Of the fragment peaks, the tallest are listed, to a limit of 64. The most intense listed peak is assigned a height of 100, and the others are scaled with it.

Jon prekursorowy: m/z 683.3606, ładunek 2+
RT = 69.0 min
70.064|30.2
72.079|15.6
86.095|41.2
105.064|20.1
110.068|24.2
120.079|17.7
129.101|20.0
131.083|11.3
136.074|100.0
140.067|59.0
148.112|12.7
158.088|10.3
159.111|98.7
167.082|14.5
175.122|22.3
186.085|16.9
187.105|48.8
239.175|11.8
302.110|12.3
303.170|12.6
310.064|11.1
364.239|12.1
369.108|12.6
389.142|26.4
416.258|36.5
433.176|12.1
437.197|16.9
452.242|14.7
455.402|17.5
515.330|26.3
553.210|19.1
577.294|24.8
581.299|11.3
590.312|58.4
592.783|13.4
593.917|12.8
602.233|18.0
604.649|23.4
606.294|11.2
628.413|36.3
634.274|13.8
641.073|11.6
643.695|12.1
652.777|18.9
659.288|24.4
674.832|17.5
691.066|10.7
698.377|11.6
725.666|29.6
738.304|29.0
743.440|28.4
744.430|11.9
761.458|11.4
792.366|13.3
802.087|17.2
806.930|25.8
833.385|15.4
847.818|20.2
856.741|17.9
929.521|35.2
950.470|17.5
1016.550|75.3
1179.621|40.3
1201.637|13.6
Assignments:
y1: 175.122
y3: 416.258
y4: 515.330
y5: 628.413
y6: 743.440
y7: 929.521
y8: 1016.550
y9: 1179.621
y9²⁺: 590.312
b2: 187.105
b4: 437.197
b6: 738.304
b8: 950.470
y9-H2O²⁺: 581.299
b7-H2O: 833.385
a2: 159.111
SWD internal: 389.142
imm V: 72.079
imm L/I: 86.095
imm Y: 136.074
Top candidate: SVYSWDIVIQR
ID confidence: firm
Modified residues: none
Formula: C63H96N16O18
Error: -1.6 ppm
Share of listed intensity explained: 51%
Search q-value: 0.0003
Observed mass: 1364.707 Da
Stretches of unproven order: S1-V2, I9-Q10

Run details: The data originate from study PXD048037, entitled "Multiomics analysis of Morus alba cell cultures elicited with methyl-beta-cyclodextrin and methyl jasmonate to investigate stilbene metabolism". Source organism: Morus alba. Sample details: material: suspension culture cells; extract: total protein, phenol extraction, tryptic digest. Protein cleavage by trypsin. Peptides were fragmented with CID and the spectra were recorded on 6550 iFunnel Q-TOF LC/MS.